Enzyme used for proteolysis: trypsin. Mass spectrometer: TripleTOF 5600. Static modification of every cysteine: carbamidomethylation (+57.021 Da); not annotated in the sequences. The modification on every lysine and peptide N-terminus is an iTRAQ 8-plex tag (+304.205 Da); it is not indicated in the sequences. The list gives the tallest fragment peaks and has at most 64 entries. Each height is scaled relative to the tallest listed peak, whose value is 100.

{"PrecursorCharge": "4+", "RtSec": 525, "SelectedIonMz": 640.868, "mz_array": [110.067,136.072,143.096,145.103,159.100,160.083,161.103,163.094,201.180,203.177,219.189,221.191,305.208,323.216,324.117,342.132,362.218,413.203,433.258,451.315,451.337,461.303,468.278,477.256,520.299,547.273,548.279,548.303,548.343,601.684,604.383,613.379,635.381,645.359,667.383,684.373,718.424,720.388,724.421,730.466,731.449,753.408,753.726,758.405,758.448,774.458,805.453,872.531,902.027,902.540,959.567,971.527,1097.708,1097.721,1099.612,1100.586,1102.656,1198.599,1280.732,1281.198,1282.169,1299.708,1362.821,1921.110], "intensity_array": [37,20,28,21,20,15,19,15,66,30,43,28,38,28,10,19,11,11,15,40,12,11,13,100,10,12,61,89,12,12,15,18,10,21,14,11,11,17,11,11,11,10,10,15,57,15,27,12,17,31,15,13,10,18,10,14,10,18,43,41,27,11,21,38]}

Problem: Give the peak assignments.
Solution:
ion	m/z
y1+ +K	451.32
y4+ +DVK	1097.71
y5++ +Q	613.38
y6+ +H	1362.82
y7++ +V	731.45
y10++ +PDE	902.03
y10+++	601.68
b2+ +GD	477.26
b3+ +A	548.30
b4+ +P	645.36
b5+ +L	758.45
b9+	1198.60
y5-H2O++	604.38
a3+	520.30

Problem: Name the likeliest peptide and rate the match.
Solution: GDAPLPDEVHQDVKK
Confidence in the match: 99%